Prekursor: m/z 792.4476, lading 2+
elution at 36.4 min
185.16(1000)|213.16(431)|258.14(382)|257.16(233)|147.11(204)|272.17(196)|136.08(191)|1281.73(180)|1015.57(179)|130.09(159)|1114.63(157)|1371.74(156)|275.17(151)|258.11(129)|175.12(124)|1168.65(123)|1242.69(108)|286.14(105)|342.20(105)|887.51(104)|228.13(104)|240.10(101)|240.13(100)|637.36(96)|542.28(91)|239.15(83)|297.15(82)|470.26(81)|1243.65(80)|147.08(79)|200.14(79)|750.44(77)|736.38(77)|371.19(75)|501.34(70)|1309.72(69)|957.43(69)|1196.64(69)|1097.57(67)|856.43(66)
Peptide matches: no confident match

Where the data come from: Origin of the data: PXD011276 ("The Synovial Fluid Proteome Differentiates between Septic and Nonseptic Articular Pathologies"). Organism: Equus caballus. Digestion enzyme: trypsin. The peptides were measured on Q Exactive.